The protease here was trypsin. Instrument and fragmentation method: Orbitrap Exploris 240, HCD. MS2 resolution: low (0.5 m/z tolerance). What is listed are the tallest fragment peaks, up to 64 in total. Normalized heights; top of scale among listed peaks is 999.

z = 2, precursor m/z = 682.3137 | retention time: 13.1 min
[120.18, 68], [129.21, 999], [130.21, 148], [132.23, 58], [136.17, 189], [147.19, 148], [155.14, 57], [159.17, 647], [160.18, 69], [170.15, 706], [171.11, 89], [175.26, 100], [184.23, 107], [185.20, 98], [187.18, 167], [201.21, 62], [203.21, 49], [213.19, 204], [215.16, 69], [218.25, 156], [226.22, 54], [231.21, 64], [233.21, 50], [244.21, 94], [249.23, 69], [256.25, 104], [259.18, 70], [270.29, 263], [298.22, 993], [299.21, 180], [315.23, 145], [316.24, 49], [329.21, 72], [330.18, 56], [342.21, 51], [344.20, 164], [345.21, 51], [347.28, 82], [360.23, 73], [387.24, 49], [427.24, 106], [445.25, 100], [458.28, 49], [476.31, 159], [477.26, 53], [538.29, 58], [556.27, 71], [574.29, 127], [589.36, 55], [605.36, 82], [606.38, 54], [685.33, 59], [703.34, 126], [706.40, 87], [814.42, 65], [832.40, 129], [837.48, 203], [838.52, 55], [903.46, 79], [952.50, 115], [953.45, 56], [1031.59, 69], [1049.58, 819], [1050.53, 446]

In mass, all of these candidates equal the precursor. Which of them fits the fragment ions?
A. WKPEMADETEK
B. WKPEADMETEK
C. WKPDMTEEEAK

C, which is WKPDMTEEEAK. Matching the b and y ions to the spectrum gives 6 for A, 6 for B and 12 for C.

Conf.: 99%
Peak labels:
m/z 129.21: y1-H2O
m/z 147.19: y1
m/z 201.21: y2-NH3
m/z 218.25: y2
m/z 298.22: b2-NH3
m/z 315.23: b2
m/z 329.21: y3-H2O
m/z 347.28: y3
m/z 458.28: y4-H2O
m/z 476.31: y4
m/z 477.26: y4 M+1
m/z 589.36: y10^2+
m/z 605.36: y5
m/z 706.40: y6
m/z 837.48: y7
m/z 838.52: y7 M+1
m/z 952.50: y8
m/z 953.45: y8 M+1
m/z 1031.59: y9-H2O
m/z 1049.58: y9
m/z 1050.53: y9 M+1